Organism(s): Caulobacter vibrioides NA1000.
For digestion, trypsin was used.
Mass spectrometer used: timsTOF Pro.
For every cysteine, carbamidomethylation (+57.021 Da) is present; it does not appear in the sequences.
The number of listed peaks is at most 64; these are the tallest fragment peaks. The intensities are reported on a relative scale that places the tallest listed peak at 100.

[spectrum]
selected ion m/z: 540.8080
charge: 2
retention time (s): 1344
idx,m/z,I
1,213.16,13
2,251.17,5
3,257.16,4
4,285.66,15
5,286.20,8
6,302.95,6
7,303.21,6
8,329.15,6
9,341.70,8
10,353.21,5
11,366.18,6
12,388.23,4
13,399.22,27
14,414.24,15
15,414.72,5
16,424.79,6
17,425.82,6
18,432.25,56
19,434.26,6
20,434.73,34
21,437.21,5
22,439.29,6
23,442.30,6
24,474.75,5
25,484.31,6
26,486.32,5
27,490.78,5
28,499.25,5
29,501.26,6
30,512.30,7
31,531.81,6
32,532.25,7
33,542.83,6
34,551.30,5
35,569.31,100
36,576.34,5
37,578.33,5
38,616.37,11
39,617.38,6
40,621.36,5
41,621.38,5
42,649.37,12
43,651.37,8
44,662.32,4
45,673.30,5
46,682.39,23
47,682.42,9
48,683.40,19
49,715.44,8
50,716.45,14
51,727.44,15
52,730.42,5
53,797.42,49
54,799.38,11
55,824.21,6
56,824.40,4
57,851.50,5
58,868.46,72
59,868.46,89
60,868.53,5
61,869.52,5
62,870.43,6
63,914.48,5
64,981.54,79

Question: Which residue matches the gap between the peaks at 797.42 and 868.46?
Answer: The two peaks differ by 71.04; this matches alanine (A), residue mass 71.04.

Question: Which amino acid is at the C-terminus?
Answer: Arginine (R).

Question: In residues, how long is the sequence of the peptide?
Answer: Its length is 10 residues.

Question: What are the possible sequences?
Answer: VLADLHGTVR (prob. 0.99)

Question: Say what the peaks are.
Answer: {"432.25": "y4", "569.31": "y5", "682.39": "y6", "341.70": "y6^2", "797.42": "y7", "868.46": "y8", "434.73": "y8^2", "981.54": "y9", "213.16": "b2", "399.22": "b4", "512.30": "b5", "649.37": "b6", "257.16": "y2-NH3", "414.24": "y4-H2O", "551.30": "y5-H2O", "484.31": "a5", "621.36": "a6", "531.81": "precursor-H2O^2", "366.18": "int. DLH", "437.21": "int. ADLH"}